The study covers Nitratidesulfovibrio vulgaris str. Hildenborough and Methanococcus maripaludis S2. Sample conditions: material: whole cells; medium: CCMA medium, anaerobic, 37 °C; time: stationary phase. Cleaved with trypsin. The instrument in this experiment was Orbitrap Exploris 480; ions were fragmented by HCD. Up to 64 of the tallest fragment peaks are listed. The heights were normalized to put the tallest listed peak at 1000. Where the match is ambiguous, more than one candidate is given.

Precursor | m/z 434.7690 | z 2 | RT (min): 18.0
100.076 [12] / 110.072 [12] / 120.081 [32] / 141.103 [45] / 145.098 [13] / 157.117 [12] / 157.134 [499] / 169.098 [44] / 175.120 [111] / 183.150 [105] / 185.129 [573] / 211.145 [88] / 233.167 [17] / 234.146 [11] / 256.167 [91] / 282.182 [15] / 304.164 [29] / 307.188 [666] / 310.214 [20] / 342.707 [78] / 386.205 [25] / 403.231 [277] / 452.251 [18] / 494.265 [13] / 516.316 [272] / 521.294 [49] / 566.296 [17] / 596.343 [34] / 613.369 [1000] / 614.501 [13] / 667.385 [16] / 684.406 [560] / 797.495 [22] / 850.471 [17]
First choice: ALAPIVER [99%]
PTMs: none
Calculated mass: 867.5178 Da
Precursor error: +6.5 ppm
Share of listed intensity explained: 95%
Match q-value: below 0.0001
Protein: Iron-sulfur cluster carrier protein (DVU_2109, Q72A88)
Protein positions: 311-318
Organism: Nitratidesulfovibrio vulgaris
Neutral mass: 867.523 Da
Residues the ladder does not order: none
Peaks accounted for:
100.076 [12] = unassigned / 110.072 [12] = unassigned / 120.081 [32] = unassigned / 141.103 [45] = internal AP-CO / 145.098 [13] = unassigned / 157.117 [12] = unassigned / 157.134 [499] = a(2) / 169.098 [44] = internal AP / 175.120 [111] = y(1) / 183.150 [105] = internal PI-CO / 185.129 [573] = b(2) / 211.145 [88] = internal PI / 233.167 [17] = unassigned / 234.146 [11] = unassigned / 256.167 [91] = b(3) / 282.182 [15] = internal LAP / 304.164 [29] = y(2) / 307.188 [666] = y(5)++ / 310.214 [20] = internal PIV / 342.707 [78] = y(6)++ / 386.205 [25] = y(3)-NH3 / 403.231 [277] = y(3) / 452.251 [18] = unassigned / 494.265 [13] = unassigned / 516.316 [272] = y(4) / 521.294 [49] = unassigned / 566.296 [17] = unassigned / 596.343 [34] = y(5)-NH3 / 613.369 [1000] = y(5) / 614.501 [13] = unassigned / 667.385 [16] = y(6)-NH3 / 684.406 [560] = y(6) / 797.495 [22] = y(7) / 850.471 [17] = unassigned